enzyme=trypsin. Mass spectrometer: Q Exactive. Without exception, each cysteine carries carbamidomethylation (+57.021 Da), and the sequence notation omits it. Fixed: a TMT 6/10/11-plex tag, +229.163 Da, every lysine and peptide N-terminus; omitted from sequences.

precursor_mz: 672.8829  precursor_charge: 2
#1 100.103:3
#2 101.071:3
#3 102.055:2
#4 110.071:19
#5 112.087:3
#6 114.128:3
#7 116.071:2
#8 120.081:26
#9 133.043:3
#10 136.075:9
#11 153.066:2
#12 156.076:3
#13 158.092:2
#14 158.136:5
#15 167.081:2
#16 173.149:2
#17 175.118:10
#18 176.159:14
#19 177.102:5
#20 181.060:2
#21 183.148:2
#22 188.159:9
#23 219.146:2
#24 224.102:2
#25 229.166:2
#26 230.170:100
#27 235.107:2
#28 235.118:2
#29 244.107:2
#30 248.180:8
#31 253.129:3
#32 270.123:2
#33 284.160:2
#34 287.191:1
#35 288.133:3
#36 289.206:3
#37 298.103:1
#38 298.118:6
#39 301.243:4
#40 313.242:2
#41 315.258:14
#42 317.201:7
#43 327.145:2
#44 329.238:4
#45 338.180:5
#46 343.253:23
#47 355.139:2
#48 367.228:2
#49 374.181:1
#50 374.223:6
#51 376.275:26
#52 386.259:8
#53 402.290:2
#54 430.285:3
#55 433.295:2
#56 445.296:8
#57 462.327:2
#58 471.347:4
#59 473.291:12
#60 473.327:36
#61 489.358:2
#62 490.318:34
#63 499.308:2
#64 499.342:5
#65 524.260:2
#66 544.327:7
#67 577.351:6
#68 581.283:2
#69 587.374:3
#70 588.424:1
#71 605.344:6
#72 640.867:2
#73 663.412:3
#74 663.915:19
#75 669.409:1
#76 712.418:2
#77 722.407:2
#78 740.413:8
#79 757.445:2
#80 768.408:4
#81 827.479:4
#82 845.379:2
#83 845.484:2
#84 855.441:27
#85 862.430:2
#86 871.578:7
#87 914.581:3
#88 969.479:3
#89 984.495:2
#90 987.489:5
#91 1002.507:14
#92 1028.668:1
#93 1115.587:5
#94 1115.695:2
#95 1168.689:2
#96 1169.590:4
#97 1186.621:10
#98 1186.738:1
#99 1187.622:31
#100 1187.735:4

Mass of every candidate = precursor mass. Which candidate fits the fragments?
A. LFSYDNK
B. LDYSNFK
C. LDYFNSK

(A)
Looking at matched b and y ions, we get 10 for A, 4 for B and 6 for C.

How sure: 98%
Peak labels:
- y1+ +K, 376.275
- y3+ +DN, 605.344
- y4+ +Y, 768.408
- y6+ +FS, 1002.507
- b1+ +L, 343.253
- b2+ +F, 490.318
- b3+ +S, 577.351
- b4+ +Y, 740.413
- b5+ +D, 855.441
- b6+ +N, 969.479
- y2-NH3+, 473.291
- y6-H2O+, 984.495
- b4-H2O+, 722.407
- a1+, 315.258
- a2+, 462.327
- a4+, 712.418
- imm. F, 120.081
- imm. Y, 136.075
- intact tag, 230.170